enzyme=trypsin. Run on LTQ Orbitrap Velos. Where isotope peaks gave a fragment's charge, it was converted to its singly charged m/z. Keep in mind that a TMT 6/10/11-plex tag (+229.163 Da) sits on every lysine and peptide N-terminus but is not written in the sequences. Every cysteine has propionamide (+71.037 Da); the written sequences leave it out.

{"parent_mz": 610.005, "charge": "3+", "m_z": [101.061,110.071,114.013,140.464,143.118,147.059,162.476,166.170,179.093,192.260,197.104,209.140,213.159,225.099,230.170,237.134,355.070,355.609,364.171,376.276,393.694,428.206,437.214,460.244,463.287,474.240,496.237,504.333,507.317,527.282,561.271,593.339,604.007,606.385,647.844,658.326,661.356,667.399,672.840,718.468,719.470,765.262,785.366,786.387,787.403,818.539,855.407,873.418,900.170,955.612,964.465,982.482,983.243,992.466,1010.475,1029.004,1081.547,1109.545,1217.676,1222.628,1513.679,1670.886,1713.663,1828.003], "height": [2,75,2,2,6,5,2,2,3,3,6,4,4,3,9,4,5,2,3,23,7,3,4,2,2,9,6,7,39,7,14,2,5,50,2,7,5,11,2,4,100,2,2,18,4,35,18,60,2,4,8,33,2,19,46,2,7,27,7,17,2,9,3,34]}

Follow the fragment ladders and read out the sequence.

The 3+ precursor ion, m/z 610.005, has neutral mass 1826.993 Da.

y series | from C-terminus | start H2O + H+ (19.018):
y1 376.276: +357.258 = K(+229.16)
y2 507.317: +131.041 = M
y3 606.385: +99.068 = V
y4 719.470: +113.085 = L/I
y5 818.539: +99.069 = V
Going from the last y ion to the whole peptide (MH+): 1009.46 = an open gap

b-ion series, N-terminus onward, starting at 1.007 (a proton):
b2 474.240: +473.233 = a gap that could be D + E, or M(+15.99) + P, after taking off the terminal +229.16
b3 561.271: +87.031 = S
b4 658.326: +97.055 = P
b5 786.387: +128.061 = Q
b6 873.418: +87.031 = S
b7 1010.475: +137.057 = H
b8 1109.545: +99.070 = V
b9 1222.628: +113.083 = L/I
Whole peptide (MH+, less water) minus the last b ion: 587.36 = an open gap

These steps get as far as <473.233>SPQSHVLVMK, leaving the gaps open. I and L are not distinguished.

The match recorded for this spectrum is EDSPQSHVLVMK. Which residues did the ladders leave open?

473.233 Da is [TMT6plex]-ED, whose residues add up to 473.232.
The whole peptide comes to 1826.997 Da, against 1826.993 measured.

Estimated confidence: 99%
Fragment assignments: imm(H) at 110.071, internal SH-28 at 197.104, internal HV-28 at 209.140, internal VL at 213.159, internal SH at 225.099, whole tag at 230.170, internal HV at 237.134, y1 at 376.276, b2 at 474.240, y2 at 507.317, b3 at 561.271, precursor-18^3 at 604.007, y3 at 606.385, b4 at 658.326, b10^2 at 661.356, y4 at 719.470, b5 at 786.387, y5 at 818.539, b6-18 at 855.407, b6 at 873.418, a7 at 982.482, b7-18 at 992.466, b7 at 1010.475, a8 at 1081.547, b8 at 1109.545, b9 at 1222.628, precursor at 1828.003